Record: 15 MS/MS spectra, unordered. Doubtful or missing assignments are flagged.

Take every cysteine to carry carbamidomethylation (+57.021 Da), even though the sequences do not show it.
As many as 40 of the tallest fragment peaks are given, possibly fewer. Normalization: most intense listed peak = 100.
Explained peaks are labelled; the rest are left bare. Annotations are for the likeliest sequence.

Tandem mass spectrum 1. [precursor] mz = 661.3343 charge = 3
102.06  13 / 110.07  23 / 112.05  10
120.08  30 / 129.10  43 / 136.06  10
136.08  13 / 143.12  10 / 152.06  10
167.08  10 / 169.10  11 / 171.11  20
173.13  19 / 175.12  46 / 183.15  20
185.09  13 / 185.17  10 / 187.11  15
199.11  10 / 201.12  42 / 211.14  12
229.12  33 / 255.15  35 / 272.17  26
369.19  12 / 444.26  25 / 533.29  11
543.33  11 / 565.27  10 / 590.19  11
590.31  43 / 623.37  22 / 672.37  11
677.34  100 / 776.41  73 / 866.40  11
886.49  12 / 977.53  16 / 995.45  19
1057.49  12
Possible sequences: not identified

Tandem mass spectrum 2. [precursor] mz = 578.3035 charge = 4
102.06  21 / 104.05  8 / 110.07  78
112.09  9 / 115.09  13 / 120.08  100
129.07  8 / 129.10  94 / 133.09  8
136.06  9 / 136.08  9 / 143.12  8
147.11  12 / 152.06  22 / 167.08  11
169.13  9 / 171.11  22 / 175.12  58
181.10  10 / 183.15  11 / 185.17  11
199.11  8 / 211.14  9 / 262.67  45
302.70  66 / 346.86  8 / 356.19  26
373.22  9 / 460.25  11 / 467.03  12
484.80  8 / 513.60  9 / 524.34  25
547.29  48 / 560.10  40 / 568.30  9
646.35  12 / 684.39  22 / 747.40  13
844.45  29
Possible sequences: no confident match

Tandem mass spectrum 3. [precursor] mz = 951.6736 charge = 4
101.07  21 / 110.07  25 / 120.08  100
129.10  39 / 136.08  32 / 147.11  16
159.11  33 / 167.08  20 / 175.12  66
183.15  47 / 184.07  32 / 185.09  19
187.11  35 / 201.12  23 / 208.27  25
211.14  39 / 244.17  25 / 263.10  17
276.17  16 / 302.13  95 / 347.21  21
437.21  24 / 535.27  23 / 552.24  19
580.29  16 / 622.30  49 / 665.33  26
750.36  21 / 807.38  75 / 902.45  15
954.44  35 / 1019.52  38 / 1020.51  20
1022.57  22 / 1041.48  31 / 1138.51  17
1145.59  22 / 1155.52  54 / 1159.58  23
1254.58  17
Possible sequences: no confident match

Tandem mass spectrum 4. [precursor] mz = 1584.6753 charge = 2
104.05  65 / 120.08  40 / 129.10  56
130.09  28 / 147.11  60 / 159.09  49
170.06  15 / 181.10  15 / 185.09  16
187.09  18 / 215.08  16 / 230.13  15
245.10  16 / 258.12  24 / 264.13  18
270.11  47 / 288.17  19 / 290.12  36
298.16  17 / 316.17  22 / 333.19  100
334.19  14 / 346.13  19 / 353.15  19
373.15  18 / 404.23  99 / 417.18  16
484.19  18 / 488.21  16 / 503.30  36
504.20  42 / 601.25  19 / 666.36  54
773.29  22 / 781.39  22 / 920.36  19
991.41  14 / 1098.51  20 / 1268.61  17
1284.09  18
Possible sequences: unknown

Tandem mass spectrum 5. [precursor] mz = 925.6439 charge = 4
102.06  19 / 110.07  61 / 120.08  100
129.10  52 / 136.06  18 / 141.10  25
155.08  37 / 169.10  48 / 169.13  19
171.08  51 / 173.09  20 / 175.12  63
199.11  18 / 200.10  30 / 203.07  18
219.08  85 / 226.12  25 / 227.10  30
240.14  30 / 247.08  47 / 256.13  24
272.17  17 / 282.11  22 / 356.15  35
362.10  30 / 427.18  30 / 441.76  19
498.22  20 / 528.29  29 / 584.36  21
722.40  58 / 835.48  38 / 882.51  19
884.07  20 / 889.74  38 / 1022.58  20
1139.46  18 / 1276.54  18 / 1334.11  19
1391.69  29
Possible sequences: unknown

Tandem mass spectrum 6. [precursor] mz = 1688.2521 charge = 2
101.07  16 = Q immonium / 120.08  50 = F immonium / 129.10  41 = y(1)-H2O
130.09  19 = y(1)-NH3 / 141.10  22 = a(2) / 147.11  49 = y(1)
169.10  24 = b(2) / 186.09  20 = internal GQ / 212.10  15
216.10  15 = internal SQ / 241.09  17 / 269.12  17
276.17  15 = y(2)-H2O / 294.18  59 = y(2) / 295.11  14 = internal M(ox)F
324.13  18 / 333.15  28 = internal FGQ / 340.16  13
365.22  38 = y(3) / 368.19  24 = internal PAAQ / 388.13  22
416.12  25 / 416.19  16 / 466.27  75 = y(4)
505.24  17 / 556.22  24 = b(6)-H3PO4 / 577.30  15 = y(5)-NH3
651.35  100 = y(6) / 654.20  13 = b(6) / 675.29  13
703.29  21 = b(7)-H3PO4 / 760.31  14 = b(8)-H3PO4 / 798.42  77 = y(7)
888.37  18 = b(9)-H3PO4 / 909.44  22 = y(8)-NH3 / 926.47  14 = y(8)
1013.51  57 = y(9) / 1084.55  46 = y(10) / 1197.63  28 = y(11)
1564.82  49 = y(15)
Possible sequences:
- APS(ph)GNM(ox)FGQYGNFINDPAAQLASQFGQTAFK via the M+2 peak (0.70)
- APS(ph)GNM(ox)FGQYGNFIN(deam)DPAAQLASQFGQTAFK via the M+1 peak (0.15)
- APS(ph)GNM(ox)FGQYGN(deam)FINDPAAQLASQFGQTAFK via the M+1 peak (0.15)
Either deamidation, or the instrument picked a heavier isotope.

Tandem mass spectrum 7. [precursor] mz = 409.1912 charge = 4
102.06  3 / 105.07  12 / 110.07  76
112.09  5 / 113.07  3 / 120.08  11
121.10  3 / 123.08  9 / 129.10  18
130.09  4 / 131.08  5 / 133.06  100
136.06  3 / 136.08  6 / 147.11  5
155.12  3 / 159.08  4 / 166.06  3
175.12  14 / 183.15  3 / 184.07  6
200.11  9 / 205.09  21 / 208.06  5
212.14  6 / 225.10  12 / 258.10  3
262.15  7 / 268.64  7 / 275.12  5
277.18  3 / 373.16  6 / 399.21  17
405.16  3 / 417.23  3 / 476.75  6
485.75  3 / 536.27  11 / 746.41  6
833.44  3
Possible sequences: none found

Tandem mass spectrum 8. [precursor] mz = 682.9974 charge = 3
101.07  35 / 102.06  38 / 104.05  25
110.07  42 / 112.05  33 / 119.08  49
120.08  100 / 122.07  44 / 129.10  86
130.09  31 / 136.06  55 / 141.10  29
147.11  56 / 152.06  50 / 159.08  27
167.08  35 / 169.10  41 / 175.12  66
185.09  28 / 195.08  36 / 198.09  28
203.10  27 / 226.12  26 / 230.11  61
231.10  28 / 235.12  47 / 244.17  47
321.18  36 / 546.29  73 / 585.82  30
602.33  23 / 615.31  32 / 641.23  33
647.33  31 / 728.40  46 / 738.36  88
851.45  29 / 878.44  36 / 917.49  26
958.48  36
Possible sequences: unknown

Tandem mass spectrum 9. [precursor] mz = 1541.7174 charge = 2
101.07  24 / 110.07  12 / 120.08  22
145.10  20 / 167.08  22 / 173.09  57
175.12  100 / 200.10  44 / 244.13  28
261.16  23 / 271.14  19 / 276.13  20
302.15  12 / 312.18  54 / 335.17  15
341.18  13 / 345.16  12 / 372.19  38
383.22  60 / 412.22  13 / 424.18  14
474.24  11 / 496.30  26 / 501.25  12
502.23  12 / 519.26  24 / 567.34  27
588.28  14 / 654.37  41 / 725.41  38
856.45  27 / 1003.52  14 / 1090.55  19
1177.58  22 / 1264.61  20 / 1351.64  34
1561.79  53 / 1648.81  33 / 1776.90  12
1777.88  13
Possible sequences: not identified

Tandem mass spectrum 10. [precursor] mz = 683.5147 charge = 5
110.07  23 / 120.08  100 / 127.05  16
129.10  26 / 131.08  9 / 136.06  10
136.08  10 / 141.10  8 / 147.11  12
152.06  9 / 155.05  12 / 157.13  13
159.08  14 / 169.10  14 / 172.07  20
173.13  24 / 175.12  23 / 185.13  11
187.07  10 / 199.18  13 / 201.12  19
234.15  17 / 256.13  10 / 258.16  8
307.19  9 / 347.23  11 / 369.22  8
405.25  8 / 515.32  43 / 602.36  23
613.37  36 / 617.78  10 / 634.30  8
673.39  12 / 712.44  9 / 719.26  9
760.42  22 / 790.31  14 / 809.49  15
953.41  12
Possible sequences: none found

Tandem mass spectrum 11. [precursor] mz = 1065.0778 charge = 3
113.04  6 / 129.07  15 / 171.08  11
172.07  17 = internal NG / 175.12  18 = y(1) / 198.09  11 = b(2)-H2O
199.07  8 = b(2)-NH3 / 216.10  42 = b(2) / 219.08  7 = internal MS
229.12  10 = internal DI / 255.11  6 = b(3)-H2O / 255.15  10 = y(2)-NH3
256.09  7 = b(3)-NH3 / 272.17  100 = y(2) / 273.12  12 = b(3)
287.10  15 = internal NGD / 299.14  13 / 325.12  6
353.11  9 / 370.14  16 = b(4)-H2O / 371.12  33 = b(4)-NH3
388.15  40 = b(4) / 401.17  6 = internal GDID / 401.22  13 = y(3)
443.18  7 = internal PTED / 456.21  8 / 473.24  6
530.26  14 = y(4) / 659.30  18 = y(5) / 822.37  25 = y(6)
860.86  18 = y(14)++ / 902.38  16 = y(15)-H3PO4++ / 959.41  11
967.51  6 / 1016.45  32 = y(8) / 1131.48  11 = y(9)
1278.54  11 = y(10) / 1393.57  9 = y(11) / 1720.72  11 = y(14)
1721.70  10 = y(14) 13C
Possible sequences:
- TNGDIDMSSADANT(ph)PTEDFDGHYEEEPR (0.85)
- TNGDIDMS(ph)SADANTPTEDFDGHYEEEPR (0.05)
- TNGDIDMSS(ph)ADANTPTEDFDGHYEEEPR (0.05)
Same sequence; the site is what is uncertain.
Modifications: phosphorylation on T14
Matched intensity: 86%
Residues whose order the peaks leave open: T1-N2, I5-T14, P15-E17, G21-H22

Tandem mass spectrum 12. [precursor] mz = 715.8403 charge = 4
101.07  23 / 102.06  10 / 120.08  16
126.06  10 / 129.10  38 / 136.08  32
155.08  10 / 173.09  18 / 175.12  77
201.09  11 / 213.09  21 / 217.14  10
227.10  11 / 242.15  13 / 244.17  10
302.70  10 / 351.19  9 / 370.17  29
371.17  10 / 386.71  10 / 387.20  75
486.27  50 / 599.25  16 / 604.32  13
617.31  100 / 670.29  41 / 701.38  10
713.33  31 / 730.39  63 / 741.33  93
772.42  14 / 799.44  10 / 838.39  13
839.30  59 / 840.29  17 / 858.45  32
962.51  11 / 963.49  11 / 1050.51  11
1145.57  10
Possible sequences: no peptide assigned

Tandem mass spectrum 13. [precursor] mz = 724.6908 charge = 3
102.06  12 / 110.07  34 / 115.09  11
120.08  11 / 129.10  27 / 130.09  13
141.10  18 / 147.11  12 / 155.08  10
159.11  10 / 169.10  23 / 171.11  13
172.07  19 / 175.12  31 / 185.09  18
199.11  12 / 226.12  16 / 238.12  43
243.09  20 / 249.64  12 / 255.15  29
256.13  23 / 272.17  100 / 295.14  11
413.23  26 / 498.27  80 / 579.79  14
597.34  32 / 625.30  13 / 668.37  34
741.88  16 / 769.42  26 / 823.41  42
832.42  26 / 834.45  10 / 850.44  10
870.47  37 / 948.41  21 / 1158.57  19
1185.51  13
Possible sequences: unassigned

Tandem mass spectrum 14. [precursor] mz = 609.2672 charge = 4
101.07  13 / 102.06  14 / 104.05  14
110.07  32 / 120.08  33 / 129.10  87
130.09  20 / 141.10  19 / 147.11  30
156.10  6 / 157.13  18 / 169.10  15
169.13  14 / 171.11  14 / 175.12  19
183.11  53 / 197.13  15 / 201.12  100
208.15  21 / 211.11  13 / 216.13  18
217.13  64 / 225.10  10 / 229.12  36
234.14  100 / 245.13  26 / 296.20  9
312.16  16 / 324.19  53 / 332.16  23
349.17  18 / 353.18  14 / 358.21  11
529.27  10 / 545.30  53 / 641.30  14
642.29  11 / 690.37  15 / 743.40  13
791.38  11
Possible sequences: unassigned

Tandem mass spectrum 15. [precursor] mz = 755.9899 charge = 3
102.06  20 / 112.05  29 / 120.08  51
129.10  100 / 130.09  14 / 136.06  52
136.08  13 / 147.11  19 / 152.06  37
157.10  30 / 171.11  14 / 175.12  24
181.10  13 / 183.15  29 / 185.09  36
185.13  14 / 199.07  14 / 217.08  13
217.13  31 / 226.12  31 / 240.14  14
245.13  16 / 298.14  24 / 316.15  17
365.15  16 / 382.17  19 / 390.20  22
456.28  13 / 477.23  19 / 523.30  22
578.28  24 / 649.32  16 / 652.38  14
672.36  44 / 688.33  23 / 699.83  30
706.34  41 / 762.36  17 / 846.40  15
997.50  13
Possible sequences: unassigned

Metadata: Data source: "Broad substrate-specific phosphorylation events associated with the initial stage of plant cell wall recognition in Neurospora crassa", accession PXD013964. The specimen is from Neurospora crassa. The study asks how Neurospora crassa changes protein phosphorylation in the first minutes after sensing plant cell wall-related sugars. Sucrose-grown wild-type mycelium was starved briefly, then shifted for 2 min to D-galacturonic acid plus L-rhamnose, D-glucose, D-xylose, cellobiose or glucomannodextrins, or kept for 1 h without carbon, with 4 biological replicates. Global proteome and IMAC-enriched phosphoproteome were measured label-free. Instrument | Q Exactive.